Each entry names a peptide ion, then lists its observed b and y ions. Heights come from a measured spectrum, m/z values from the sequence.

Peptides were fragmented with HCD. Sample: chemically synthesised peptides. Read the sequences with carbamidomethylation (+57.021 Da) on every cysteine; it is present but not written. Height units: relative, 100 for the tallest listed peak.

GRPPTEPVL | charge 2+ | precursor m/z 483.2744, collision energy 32
132.10 -- 21 <y1>, 214.13 -- 10 <b2>, 231.17 -- 3 <y2>, 255.15 -- 1 <b5 2+>, 311.18 -- 1 <b3>, 319.67 -- 5 <b6 2+>, 328.22 -- 16 <y3>, 368.19 -- 55 <b7 2+>
408.24 -- 1 <b4>, 417.73 -- 22 <b8 2+>, 509.28 -- 8 <b5>, 638.33 -- 100 <b6>, 655.37 -- 1 <y6>, 735.38 -- 4 <b7>, 752.42 -- 6 <y7>, 834.45 -- 29 <b8>

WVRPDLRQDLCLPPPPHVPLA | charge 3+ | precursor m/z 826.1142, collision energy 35
203.14 -- 6 <y2>, 300.19 -- 22 <y3>, 399.26 -- 3 <y4>, 442.26 -- 4 <b3>, 583.81 -- 8 <b9 2+>, 640.35 -- 8 <b10 2+>, 654.34 -- 16 <b5>, 720.36 -- 44 <b11 2+>
730.42 -- 1 <y7>, 776.91 -- 100 <b12 2+>, 777.41 -- 80 <y14 2+>, 825.43 -- 8 <b13 2+>, 873.96 -- 8 <b14 2+>, 922.49 -- 6 <b15 2+>, 924.53 -- 1 <y9>, 969.52 -- 1 <y17 2+>
971.01 -- 3 <b16 2+>, 1018.04 -- 1 <y18 2+>, 1039.54 -- 10 <b17 2+>, 1089.08 -- 1 <b18 2+>, 1166.61 -- 1 <b9>, 1425.76 -- 1 <y13>, 1552.81 -- 1 <b12>

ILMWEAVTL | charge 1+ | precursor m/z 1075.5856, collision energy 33
227.18 -- 100 <b2>, 233.15 -- 17 <y2>, 358.22 -- 33 <b3>, 544.30 -- 26 <b4>, 673.34 -- 22 <b5>, 744.37 -- 27 <b6>, 843.44 -- 8 <b7>

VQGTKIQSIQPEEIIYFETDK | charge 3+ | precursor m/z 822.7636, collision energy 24
147.11 -- 4 <y1>, 228.13 -- 33 <b2>, 285.16 -- 3 <b3>, 363.19 -- 6 <y3>, 386.20 -- 4 <b4>, 421.74 -- 10 <b8 2+>, 478.28 -- 11 <b9 2+>, 542.31 -- 33 <b10 2+>
590.84 -- 4 <b11 2+>, 627.38 -- 4 <b6>, 639.30 -- 15 <y5>, 655.36 -- 3 <b12 2+>, 692.34 -- 100 <y11 2+>, 719.88 -- 13 <b13 2+>, 755.44 -- 7 <b7>, 756.37 -- 9 <y12 2+>
776.42 -- 8 <b14 2+>, 802.36 -- 33 <y6>, 842.47 -- 11 <b8>, 915.45 -- 35 <y7>, 955.56 -- 31 <b9>, 1028.53 -- 13 <y8>, 1083.62 -- 49 <b10>, 1120.08 -- 15 <y19 2+>
1157.57 -- 18 <y9>, 1286.62 -- 7 <y10>, 1383.67 -- 83 <y11>, 1511.73 -- 5 <y12>

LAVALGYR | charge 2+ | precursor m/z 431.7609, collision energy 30
175.12 -- 38 <y1>, 185.13 -- 62 <b2>, 284.20 -- 16 <b3>, 355.23 -- 8 <b4>, 375.22 -- 4 <y7 2+>, 395.20 -- 27 <y3>, 508.29 -- 45 <y4>, 579.32 -- 100 <y5>
678.39 -- 84 <y6>, 749.43 -- 45 <y7>

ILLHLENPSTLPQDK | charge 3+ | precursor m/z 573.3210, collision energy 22
227.18 -- 14 <b2>, 244.13 -- 7 <y4 2+>, 300.67 -- 7 <y5 2+>, 417.25 -- 24 <b7 2+>, 443.24 -- 83 <y8 2+>, 465.77 -- 18 <b8 2+>, 487.25 -- 100 <y4>, 509.29 -- 27 <b9 2+>
559.81 -- 9 <b10 2+>, 600.34 -- 26 <y5>, 616.36 -- 4 <b11 2+>, 701.38 -- 98 <y6>, 719.45 -- 12 <b6>, 746.39 -- 13 <y13 2+>, 788.41 -- 14 <y7>, 802.94 -- 7 <y14 2+>
833.49 -- 86 <b7>, 885.47 -- 13 <y8>, 1118.62 -- 7 <b10>

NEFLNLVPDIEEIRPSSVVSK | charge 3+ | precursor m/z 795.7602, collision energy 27
147.11 -- 2 <y1>, 234.14 -- 4 <y2>, 244.09 -- 28 <b2>, 333.21 -- 1 <y3>, 391.16 -- 40 <b3>, 504.25 -- 8 <b4>, 615.84 -- 1 <y11 2+>, 618.29 -- 3 <b5>
672.38 -- 6 <y12 2+>, 703.40 -- 3 <y7>, 729.89 -- 2 <y13 2+>, 731.37 -- 8 <b6>, 778.42 -- 100 <y14 2+>, 827.95 -- 50 <y15 2+>, 830.44 -- 3 <b7>, 859.50 -- 1 <y8>
884.50 -- 19 <y16 2+>, 933.98 -- 2 <b16 2+>, 941.52 -- 37 <y17 2+>, 998.06 -- 21 <y18 2+>, 1071.59 -- 10 <y19 2+>, 1555.83 -- 11 <y14>

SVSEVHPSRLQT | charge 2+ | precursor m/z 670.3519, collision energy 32
120.07 -- 1 <y1>, 187.11 -- 10 <b2>, 248.12 -- 1 <y2>, 274.14 -- 5 <b3>, 351.20 -- 2 <y6 2+>, 361.21 -- 1 <y3>, 403.18 -- 13 <b4>, 419.73 -- 17 <y7 2+>
469.26 -- 3 <y8 2+>, 490.25 -- 2 <b9 2+>, 502.25 -- 5 <b5>, 517.31 -- 1 <y4>, 533.79 -- 2 <y9 2+>, 546.79 -- 2 <b10 2+>, 577.30 -- 18 <y10 2+>, 604.34 -- 3 <y5>
610.82 -- 9 <b11 2+>, 626.84 -- 2 <y11 2+>, 639.31 -- 13 <b6>, 701.39 -- 100 <y6>, 736.36 -- 1 <b7>, 823.39 -- 1 <b8>, 838.45 -- 43 <y7>, 937.52 -- 10 <y8>
979.50 -- 1 <b9>, 1066.56 -- 4 <y9>, 1092.58 -- 2 <b10>, 1153.60 -- 13 <y10>

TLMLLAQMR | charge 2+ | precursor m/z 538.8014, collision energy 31
175.12 -- 9 <y1>, 215.14 -- 68 <b2>, 306.16 -- 4 <y2>, 309.67 -- 1 <y5 2+>, 346.18 -- 22 <b3>, 366.22 -- 1 <y6 2+>, 431.74 -- 1 <y7 2+>, 434.22 -- 9 <y3>
459.26 -- 6 <b4>, 505.26 -- 52 <y4>, 572.35 -- 1 <b5>, 618.34 -- 72 <y5>, 731.42 -- 62 <y6>, 862.46 -- 100 <y7>, 975.55 -- 2 <y8>

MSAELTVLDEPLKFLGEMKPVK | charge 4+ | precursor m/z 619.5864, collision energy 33
147.11 -- 13 <y1>, 219.08 -- 30 <b2>, 246.18 -- 3 <y2>, 290.12 -- 11 <b3>, 301.69 -- 4 <y5 2+>, 343.23 -- 66 <y3>, 394.72 -- 4 <y7 2+>, 419.16 -- 19 <b4>
451.26 -- 3 <y8 2+>, 462.94 -- 8 <y12 3+>, 471.33 -- 8 <y4>, 532.24 -- 7 <b5>, 544.30 -- 4 <y14 3+>, 582.00 -- 9 <y15 3+>, 588.84 -- 12 <y10 2+>, 602.37 -- 14 <y5>
615.02 -- 3 <y16 3+>, 633.29 -- 8 <b6>, 645.39 -- 3 <y11 2+>, 648.70 -- 3 <y17 3+>, 686.40 -- 5 <y18 3+>, 693.91 -- 70 <y12 2+>, 731.41 -- 7 <y6>, 758.43 -- 32 <y13 2+>
788.43 -- 41 <y7>, 815.95 -- 73 <y14 2+>, 872.49 -- 100 <y15 2+>, 901.52 -- 17 <y8>, 922.02 -- 57 <y16 2+>, 972.55 -- 63 <y17 2+>, 1029.09 -- 26 <y18 2+>, 1048.59 -- 26 <y9>
1093.61 -- 7 <y19 2+>, 1176.68 -- 6 <y10>, 1386.82 -- 7 <y12>

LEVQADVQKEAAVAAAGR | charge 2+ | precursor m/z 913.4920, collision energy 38
175.12 -- 23 <y1>, 243.13 -- 100 <b2>, 303.18 -- 7 <y3>, 342.20 -- 16 <b3>, 374.21 -- 14 <y4>, 445.25 -- 19 <y5>, 470.26 -- 10 <b4>, 472.27 -- 3 <y10 2+>
544.32 -- 13 <y6>, 615.36 -- 18 <y7>, 656.33 -- 5 <b6>, 678.87 -- 4 <y14 2+>, 686.39 -- 39 <y8>, 792.43 -- 4 <y16 2+>, 815.44 -- 59 <y9>, 943.53 -- 48 <y10>
1071.59 -- 51 <y11>, 1170.66 -- 40 <y12>, 1285.69 -- 33 <y13>, 1356.72 -- 33 <y14>, 1484.78 -- 12 <y15>

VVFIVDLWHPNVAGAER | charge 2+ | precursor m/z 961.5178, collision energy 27
175.12 -- 6 <y1>, 199.14 -- 9 <b2>, 304.16 -- 1 <y2>, 346.21 -- 32 <b3>, 375.20 -- 1 <y3>, 432.22 -- 5 <y4>, 459.30 -- 21 <b4>, 475.74 -- 4 <y9 2+>
503.26 -- 7 <y5>, 558.36 -- 6 <b5>, 568.78 -- 3 <y10 2+>, 602.33 -- 2 <y6>, 625.33 -- 8 <y11 2+>, 673.39 -- 19 <b6>, 682.84 -- 8 <y12 2+>, 716.37 -- 3 <y7>
732.37 -- 8 <y13 2+>, 774.42 -- 1 <b14 2+>, 786.48 -- 16 <b7>, 788.92 -- 8 <y14 2+>, 813.42 -- 100 <y8>, 862.45 -- 20 <y15 2+>, 911.98 -- 3 <y16 2+>, 950.48 -- 70 <y9>
972.56 -- 14 <b8>, 1109.61 -- 22 <b9>, 1136.56 -- 35 <y10>, 1249.64 -- 11 <y11>, 1320.71 -- 1 <b11>, 1364.67 -- 20 <y12>, 1419.78 -- 2 <b12>, 1463.74 -- 14 <y13>
1490.82 -- 1 <b13>, 1576.82 -- 3 <y14>, 1618.87 -- 1 <b15>, 1723.89 -- 2 <y15>, 1747.92 -- 2 <b16>

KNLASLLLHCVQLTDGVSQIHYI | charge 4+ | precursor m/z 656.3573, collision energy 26
132.10 -- 41 <y1>, 295.17 -- 29 <y2>, 370.74 -- 6 <b7 2+>, 380.70 -- 17 <y6 2+>, 432.22 -- 23 <y3>, 458.75 -- 7 <y8 2+>, 459.93 -- 8 <b12 3+>, 497.62 -- 7 <b13 3+>
531.30 -- 25 <b14 3+>, 545.31 -- 16 <y4>, 575.82 -- 10 <b10 2+>, 588.65 -- 10 <b16 3+>, 625.36 -- 29 <b11 2+>, 650.69 -- 14 <b18 3+>, 673.37 -- 14 <y5>, 689.39 -- 89 <b12 2+>
745.93 -- 66 <b13 2+>, 760.40 -- 100 <y6>, 796.45 -- 14 <b14 2+>, 853.97 -- 10 <b15 2+>, 882.48 -- 89 <b16 2+>, 916.49 -- 20 <y8>, 932.01 -- 18 <b17 2+>, 1031.52 -- 23 <y9>

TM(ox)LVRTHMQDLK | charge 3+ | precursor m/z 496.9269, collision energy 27
147.11 -- 25 <y1>, 249.09 -- 16 <b2>, 260.20 -- 71 <y2>, 362.17 -- 3 <b3>, 375.22 -- 2 <y3>, 428.23 -- 6 <b7 2+>, 436.72 -- 1 <y7 2+>, 461.24 -- 4 <b4>
493.75 -- 5 <b8 2+>, 503.28 -- 2 <y4>, 514.77 -- 5 <y8 2+>, 557.78 -- 8 <b9 2+>, 564.30 -- 17 <y9 2+>, 615.29 -- 100 <b10 2+>, 617.34 -- 1 <b5>, 620.85 -- 84 <y10 2+>
634.32 -- 8 <y5>, 671.83 -- 8 <b11 2+>, 694.36 -- 15 <y11 2+>